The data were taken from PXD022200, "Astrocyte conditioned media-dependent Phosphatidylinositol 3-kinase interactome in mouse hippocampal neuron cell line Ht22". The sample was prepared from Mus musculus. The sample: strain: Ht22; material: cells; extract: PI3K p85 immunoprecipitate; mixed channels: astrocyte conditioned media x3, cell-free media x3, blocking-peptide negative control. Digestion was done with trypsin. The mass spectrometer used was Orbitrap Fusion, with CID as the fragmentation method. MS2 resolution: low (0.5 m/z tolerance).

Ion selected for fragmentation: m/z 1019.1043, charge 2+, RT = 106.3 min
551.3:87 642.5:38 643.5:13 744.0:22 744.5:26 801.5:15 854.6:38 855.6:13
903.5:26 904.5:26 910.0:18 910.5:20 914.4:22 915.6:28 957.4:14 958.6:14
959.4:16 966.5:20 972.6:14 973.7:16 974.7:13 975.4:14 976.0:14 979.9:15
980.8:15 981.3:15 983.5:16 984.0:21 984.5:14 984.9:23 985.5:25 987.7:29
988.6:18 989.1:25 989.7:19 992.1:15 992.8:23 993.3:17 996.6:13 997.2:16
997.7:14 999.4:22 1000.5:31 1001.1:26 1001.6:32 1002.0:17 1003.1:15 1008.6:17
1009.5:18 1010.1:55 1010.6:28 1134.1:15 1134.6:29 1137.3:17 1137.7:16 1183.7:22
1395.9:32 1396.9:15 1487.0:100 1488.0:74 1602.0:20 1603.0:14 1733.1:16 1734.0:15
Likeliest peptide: [+304.2054]-MN[+0.9840]SIK[+304.2054]PDLIQLR
P(correct): 55%
Fragment assignments:
551.3:87(b2+) 642.5:38(y5+) 643.5:13(y5+ M+1) 744.0:22(y10++) 744.5:26(unknown) 801.5:15(y11++) 854.6:38(y7+) 855.6:13(y7+ M+1)
903.5:26(unknown) 904.5:26(unknown) 910.0:18(unknown) 910.5:20(unknown) 914.4:22(unknown) 915.6:28(unknown) 957.4:14(unknown) 958.6:14(unknown)
959.4:16(unknown) 966.5:20(unknown) 972.6:14(unknown) 973.7:16(unknown) 974.7:13(unknown) 975.4:14(unknown) 976.0:14(unknown) 979.9:15(unknown)
980.8:15(unknown) 981.3:15(unknown) 983.5:16(unknown) 984.0:21(unknown) 984.5:14(unknown) 984.9:23(unknown) 985.5:25(unknown) 987.7:29(unknown)
988.6:18(unknown) 989.1:25(unknown) 989.7:19(unknown) 992.1:15(unknown) 992.8:23(unknown) 993.3:17(unknown) 996.6:13(unknown) 997.2:16(unknown)
997.7:14(unknown) 999.4:22(unknown) 1000.5:31(unknown) 1001.1:26(unknown) 1001.6:32(unknown) 1002.0:17(unknown) 1003.1:15(unknown) 1008.6:17(unknown)
1009.5:18(unknown) 1010.1:55(precursor-H2O++) 1010.6:28(unknown) 1134.1:15(unknown) 1134.6:29(unknown) 1137.3:17(unknown) 1137.7:16(unknown) 1183.7:22(b5+)
1395.9:32(b7+) 1396.9:15(b7+ M+1) 1487.0:100(y10+) 1488.0:74(y10+ M+1) 1602.0:20(y11+) 1603.0:14(y11+ M+1) 1733.1:16(b10-NH3+) 1734.0:15(b10-NH3+ M+1)